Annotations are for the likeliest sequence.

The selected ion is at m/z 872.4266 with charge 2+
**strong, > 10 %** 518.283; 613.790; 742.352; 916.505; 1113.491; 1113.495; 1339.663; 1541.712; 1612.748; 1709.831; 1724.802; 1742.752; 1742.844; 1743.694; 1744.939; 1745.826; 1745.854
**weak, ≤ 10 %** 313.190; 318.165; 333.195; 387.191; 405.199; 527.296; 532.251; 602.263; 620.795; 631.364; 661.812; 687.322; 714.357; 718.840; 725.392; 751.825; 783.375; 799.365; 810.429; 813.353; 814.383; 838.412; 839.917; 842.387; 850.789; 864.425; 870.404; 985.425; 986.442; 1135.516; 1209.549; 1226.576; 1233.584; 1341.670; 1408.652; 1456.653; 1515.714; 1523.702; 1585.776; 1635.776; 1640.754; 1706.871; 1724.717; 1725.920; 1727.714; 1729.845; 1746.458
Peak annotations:
ion	m/z
y3	318.165
y4	405.199
y5	518.283
y6	631.364
b7	742.352
b9	870.404
b10	985.425
b11	1113.491
b12	1226.576
b12++	613.790
b13	1339.663
b15	1541.712
b16	1612.748
y4-H2O	387.191
y16-NH3++	814.383
b12-NH3	1209.549
b13-NH3++	661.812
b15-H2O	1523.702
a7	714.357
Proposed peptide: VQGRGDEAGDQLLSDAL
Confidence in the match: 0.98
Also possible: -
Modified residues: none
Elemental formula: C71H118N22O29
Calculated monoisotopic mass: 1742.8435 Da
Mass error: -2.8 ppm
Share of listed intensity explained: 28%
Cleavages seen: 9 of 16
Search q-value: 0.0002
Protein: 3-methyl-2-oxobutanoate hydroxymethyltransferase (panB, P31057)
Neutral mass: 1742.839 Da
Residues whose order the peaks leave open: V1-E7, A8-G9

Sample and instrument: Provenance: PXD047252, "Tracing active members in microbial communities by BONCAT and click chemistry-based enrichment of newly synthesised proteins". Organisms in this study: Saccharomyces cerevisiae and Escherichia coli str. K-12 substr. W3110. Sample details: extract: newly synthesised protein eluate (amino acid-blocked streptavidin beads). The peptides result from digestion with trypsin. Data were collected on Bruker Daltonics timsTOF series.